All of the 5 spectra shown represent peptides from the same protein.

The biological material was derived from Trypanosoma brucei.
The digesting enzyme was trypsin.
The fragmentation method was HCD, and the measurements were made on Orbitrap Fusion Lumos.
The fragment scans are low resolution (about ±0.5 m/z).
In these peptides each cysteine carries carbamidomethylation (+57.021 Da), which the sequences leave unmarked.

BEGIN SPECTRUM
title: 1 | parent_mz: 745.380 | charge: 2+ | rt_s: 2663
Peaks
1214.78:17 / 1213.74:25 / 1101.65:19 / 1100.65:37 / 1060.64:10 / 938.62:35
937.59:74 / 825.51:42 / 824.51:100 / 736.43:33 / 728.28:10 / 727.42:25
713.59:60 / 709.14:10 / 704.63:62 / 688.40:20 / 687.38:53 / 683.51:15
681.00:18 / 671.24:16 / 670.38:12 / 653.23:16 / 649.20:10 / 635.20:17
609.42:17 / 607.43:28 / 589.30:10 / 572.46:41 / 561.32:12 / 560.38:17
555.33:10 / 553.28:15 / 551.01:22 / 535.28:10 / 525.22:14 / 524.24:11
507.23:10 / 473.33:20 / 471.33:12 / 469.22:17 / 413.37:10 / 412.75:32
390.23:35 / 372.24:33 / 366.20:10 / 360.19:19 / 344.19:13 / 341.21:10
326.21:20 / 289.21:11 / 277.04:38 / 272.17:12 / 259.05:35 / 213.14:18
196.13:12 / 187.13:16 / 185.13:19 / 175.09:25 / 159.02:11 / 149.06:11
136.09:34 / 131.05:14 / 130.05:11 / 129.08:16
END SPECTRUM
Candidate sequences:
1. EM(ox)LYLHDVIANR [very high, 99%]
Peak annotations: 136.09 imm(Y), 175.09 y1+, 259.05 b2-H2O+, 272.17 y2-NH3+, 277.04 b2+, 289.21 y2+, 344.19 y6++, 360.19 y3+, 372.24 b3-H2O+, 390.23 b3+, 412.75 y7++, 469.22 y8++, 473.33 y4+, 525.22 a4+, 535.28 b4-H2O+, 551.01 y9++, 553.28 b4+, 555.33 y5-NH3+, 572.46 y5+, 607.43 y10++, 670.38 y6-NH3+, 681.00 y11++, 687.38 y6+, 688.40 y6+ M+1, 736.43 precursor-H2O++, 824.51 y7+, 825.51 y7+ M+1, 937.59 y8+, 938.62 y8+ M+1, 1100.65 y9+, 1101.65 y9+ M+1, 1213.74 y10+, 1214.78 y10+ M+1

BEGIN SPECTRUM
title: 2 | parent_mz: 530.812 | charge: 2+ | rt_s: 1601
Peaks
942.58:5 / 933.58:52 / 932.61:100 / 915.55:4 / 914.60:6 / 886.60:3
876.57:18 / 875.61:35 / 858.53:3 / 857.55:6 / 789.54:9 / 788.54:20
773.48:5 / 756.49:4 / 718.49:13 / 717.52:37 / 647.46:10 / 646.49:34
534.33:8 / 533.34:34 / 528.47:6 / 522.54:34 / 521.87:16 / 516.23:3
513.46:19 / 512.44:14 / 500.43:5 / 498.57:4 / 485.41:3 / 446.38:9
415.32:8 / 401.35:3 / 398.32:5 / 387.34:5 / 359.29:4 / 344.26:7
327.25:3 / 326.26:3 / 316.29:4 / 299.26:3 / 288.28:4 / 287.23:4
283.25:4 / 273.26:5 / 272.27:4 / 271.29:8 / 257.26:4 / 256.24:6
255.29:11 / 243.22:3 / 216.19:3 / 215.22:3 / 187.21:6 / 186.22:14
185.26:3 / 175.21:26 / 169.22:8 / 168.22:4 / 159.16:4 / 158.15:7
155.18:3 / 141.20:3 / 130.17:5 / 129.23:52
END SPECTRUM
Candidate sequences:
1. KGSAALSSAIR [very high, 99%]
Peak annotations: 168.22 b2-H2O+, 169.22 b2-NH3+, 175.21 y1+, 186.22 b2+, 255.29 b3-H2O+, 271.29 y2-NH3+, 273.26 b3+, 288.28 y2+, 316.29 a4+, 326.26 b4-H2O+, 327.25 b4-NH3+, 344.26 b4+, 359.29 y3+, 398.32 b5-NH3+, 415.32 b5+, 446.38 y4+, 500.43 a6+, 521.87 precursor-H2O++, 528.47 b6+, 533.34 y5+, 534.33 y5+ M+1, 646.49 y6+, 647.46 y6+ M+1, 717.52 y7+, 718.49 y7+ M+1, 756.49 b9-NH3+, 773.48 b9+, 788.54 y8+, 789.54 y8+ M+1, 857.55 y9-H2O+, 875.61 y9+, 876.57 y9+ M+1, 886.60 b10+, 914.60 y10-H2O+, 932.61 y10+, 933.58 y10+ M+1

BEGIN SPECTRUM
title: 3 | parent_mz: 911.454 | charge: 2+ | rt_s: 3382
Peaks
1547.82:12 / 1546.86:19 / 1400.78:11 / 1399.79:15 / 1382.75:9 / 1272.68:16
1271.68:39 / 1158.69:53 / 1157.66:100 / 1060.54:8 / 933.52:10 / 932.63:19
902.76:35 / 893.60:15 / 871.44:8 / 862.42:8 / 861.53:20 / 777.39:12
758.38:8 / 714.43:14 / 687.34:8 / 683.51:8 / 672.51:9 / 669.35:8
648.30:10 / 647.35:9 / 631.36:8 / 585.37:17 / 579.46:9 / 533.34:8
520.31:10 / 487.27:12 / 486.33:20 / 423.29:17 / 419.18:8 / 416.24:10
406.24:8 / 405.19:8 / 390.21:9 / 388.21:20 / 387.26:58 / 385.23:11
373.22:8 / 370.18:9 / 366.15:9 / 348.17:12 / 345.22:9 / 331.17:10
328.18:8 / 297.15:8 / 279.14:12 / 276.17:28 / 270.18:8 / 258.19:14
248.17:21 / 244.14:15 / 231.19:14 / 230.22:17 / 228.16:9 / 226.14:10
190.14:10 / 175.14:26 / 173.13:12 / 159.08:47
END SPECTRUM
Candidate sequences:
1. QFFQNPQAFEVVPDR [very high, 99%]
Peak annotations: 175.14 y1+, 248.17 a2+, 258.19 b2-H2O+, 276.17 b2+, 370.18 y3-NH3+, 387.26 y3+, 388.21 y3+ M+1, 405.19 b3-H2O+, 406.24 b3-NH3+, 423.29 b3+, 486.33 y4+, 533.34 b4-H2O+, 579.46 y10++, 585.37 y5+, 647.35 b5-H2O+, 648.30 b5-NH3+, 714.43 y6+, 861.53 y7+, 862.42 y7+ M+1, 902.76 precursor-H2O++, 932.63 y8+, 933.52 y8+ M+1, 1060.54 y9+, 1157.66 y10+, 1158.69 y10+ M+1, 1271.68 y11+, 1272.68 y11+ M+1, 1382.75 y12-NH3+, 1399.79 y12+, 1400.78 y12+ M+1, 1546.86 y13+, 1547.82 y13+ M+1

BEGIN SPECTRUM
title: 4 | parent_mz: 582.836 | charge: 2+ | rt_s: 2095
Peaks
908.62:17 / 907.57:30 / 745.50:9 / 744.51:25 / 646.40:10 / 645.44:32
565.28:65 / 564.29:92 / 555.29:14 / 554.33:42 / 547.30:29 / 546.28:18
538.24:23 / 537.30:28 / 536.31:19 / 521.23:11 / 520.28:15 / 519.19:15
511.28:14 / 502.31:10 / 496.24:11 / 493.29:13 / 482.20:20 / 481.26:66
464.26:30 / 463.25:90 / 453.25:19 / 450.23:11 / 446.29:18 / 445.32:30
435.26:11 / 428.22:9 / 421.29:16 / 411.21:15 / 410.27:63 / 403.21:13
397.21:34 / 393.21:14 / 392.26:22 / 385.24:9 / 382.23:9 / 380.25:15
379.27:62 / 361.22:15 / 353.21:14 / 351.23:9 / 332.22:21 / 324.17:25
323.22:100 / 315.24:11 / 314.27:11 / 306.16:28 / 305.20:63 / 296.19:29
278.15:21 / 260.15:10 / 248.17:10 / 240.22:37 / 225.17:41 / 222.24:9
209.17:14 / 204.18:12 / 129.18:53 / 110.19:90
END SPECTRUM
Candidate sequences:
1. EKYVSLIQGK [very high, 99%]
Peak annotations: 129.18 y1-H2O+, 204.18 y2+, 240.22 b2-H2O+, 314.27 y3-H2O+ or y6-H2O++, 323.22 y6++, 332.22 y3+, 403.21 b3-H2O+, 421.29 b3+, 428.22 y4-NH3+, 445.32 y4+, 481.26 b8++, 502.31 b4-H2O+, 645.44 y6+, 646.40 y6+ M+1, 744.51 y7+, 745.50 y7+ M+1, 907.57 y8+, 908.62 y8+ M+1

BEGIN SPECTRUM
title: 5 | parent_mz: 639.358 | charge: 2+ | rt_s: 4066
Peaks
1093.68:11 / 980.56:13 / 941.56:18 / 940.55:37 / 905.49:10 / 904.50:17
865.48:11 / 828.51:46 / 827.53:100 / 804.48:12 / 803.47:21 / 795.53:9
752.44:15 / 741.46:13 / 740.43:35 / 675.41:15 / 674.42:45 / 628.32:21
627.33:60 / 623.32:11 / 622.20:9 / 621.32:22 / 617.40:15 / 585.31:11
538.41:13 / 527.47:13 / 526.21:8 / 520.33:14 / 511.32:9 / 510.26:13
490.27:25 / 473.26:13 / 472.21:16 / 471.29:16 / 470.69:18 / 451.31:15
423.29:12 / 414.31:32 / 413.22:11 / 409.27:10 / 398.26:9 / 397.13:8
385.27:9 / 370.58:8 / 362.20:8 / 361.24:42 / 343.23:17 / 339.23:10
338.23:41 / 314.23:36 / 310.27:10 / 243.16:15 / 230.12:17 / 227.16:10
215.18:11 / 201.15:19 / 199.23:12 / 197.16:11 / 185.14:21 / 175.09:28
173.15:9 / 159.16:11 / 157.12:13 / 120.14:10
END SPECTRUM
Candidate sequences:
1. (pyro)-QLLLSLHEWR [very high, 99%]
Peak annotations: 157.12 y1-H2O+, 159.16 imm(W), 175.09 y1+, 197.16 a2+, 310.27 a3+, 338.23 b3+, 343.23 y2-H2O+, 361.24 y2+, 362.20 y2+ M+1, 414.31 y6++, 423.29 a4+, 451.31 b4+, 490.27 y3+, 520.33 b5-H2O+, 527.47 y8++, 538.41 b5+, 627.33 y4+, 628.32 y4+ M+1, 740.43 y5+, 741.46 y5+ M+1, 827.53 y6+, 828.51 y6+ M+1, 940.55 y7+, 941.56 y7+ M+1

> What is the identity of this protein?
Uncharacterized protein (Tb08.5H5.480, Q57UJ2).